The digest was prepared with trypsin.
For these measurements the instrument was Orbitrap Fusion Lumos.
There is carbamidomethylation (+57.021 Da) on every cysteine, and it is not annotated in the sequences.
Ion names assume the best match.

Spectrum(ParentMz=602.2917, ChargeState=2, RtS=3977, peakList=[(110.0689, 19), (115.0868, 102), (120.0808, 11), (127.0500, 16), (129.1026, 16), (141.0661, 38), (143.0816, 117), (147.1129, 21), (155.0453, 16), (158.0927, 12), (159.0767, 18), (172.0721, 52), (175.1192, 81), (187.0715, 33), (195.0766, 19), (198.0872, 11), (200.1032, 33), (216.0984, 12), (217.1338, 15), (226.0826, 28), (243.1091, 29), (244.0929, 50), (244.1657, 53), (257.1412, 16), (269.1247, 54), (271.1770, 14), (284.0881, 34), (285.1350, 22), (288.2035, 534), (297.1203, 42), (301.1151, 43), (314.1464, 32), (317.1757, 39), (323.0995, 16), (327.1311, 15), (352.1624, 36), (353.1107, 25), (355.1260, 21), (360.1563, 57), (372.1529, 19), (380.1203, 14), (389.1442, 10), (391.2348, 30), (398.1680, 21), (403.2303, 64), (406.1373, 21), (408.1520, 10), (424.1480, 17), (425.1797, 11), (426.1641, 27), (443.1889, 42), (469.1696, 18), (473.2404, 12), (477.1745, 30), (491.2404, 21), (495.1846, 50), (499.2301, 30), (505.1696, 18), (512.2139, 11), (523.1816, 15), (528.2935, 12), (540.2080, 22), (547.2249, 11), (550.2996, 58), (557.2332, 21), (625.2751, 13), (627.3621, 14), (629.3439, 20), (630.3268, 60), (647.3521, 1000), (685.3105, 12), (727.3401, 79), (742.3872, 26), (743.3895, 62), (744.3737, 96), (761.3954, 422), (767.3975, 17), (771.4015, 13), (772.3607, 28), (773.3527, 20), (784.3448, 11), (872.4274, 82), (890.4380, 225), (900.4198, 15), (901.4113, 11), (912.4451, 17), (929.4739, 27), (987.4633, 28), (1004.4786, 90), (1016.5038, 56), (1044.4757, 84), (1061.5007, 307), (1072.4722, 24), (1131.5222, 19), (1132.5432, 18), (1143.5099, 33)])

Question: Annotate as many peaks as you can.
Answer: 175.1192 y1 +R, 288.2035 y2 +L, 403.2303 y3 +D, 550.2996 y4 +F, 647.3521 y5 +P, 761.3954 y6 +N, 890.4380 y7 +E, 1004.4786 y8 +N, 1061.5007 y9 +G, 1132.5432 y10 +A, 143.0816 b2 +AA, 200.1032 b3 +G, 314.1464 b4 +N, 443.1889 b5 +E, 557.2332 b6 +N, 158.0927 y1-NH3, 271.1770 y2-NH3, 629.3439 y5-H2O, 630.3268 y5-NH3, 743.3895 y6-H2O, 744.3737 y6-NH3, 872.4274 y7-H2O, 987.4633 y8-NH3, 1044.4757 y9-NH3, 297.1203 b4-NH3, 425.1797 b5-H2O, 426.1641 b5-NH3, 540.2080 b6-NH3, 115.0868 a2, 172.0721 int. GN, 216.0984 int. NE-CO, 226.0826 int. NE-H2O, 243.1091 int. AGN, 244.0929 int. NE, 301.1151 int. GNE, 360.1563 int. PFD, 372.1529 int. AGNE, 473.2404 int. PFDL, 120.0808 F immonium

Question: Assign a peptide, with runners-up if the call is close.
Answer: AAGNENPFDLR, probability 99%

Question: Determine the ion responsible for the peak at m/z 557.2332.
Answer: That's b6 at m/z 557.2332, in other words the first 6 residues (AAGNEN), charge 1+.

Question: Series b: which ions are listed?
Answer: b2, b3, b4, b5 and b6.

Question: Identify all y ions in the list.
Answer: y1, y2, y3, y4, y5, y6, y7, y8, y9 and y10.